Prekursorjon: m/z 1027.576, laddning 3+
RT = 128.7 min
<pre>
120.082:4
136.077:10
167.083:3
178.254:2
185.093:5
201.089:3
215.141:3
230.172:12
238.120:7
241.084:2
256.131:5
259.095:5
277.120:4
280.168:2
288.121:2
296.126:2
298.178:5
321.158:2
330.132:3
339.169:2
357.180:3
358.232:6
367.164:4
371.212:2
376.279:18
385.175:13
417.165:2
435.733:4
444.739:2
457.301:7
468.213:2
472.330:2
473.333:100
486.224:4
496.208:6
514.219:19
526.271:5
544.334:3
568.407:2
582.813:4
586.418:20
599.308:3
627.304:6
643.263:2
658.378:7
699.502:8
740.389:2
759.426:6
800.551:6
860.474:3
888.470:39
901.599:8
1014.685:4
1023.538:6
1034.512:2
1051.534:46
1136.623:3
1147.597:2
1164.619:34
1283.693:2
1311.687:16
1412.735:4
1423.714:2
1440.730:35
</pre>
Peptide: [+229.1629]-QVSNTEYIFEPSAEEILTTLLPK[+229.1629] 0.99
Modified residues: a TMT 6/10/11-plex tag on the N-terminus and a TMT 6/10/11-plex tag on K23
Share of listed intensity explained: 89%
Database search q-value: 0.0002
Protein match: ATP synthase gamma chain (atpG, B8FZ35)
Organism: Desulfitobacterium hafniense
Observed mass: 3079.706 Da
Residues whose order the peaks leave open: P11-I16
Marked peaks: 120.08 [immonium F] | 136.08 [immonium Y] | 167.08 [int PS-H2O] | 185.09 [int PS] | 201.09 [int AE] | 215.14 [int LT] | 230.17 [intact tag] | 238.12 [int PSA-H2O] | 241.08 [int EE-H2O] | 256.13 [int PSA] | 259.10 [int EE] | 277.12 [int FE] | 288.12 [int SAE] | 330.13 [int AEE] | 358.23 [b(1)] | 376.28 [y(1)] | 385.18 [int EPSA] | 417.17 [int SAEE] | 457.30 [b(2)] | 473.33 [y(2)] | 514.22 [int PSAEE] | 544.33 [b(3)] | 568.41 [y(3)-H2O] | 586.42 [y(3)] | 627.30 [int PSAEEI] | 658.38 [b(4)] | 699.50 [y(4)] | 759.43 [b(5)] | 800.55 [y(5)] | 860.47 [a(6)] | 888.47 [b(6)] | 901.60 [y(6)] | 1014.69 [y(7)] | 1023.54 [a(7)] | 1034.51 [b(7)-NH3] | 1051.53 [b(7)] | 1136.62 [a(8)] | 1147.60 [b(8)-NH3] | 1164.62 [b(8)] | 1283.69 [a(9)] | 1311.69 [b(9)] | 1412.74 [a(10)] | 1423.71 [b(10)-NH3] | 1440.73 [b(10)]

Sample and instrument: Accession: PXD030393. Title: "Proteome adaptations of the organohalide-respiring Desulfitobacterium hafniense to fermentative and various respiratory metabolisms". The sample was obtained from Desulfitobacterium hafniense DCB-2. Experimental condition: strain: DCB-2; material: cells; extract: OFF-Gel peptide fraction; fraction: 01. The sample was digested using trypsin. Peptides were fragmented with HCD and the spectra were recorded on Orbitrap Fusion Lumos.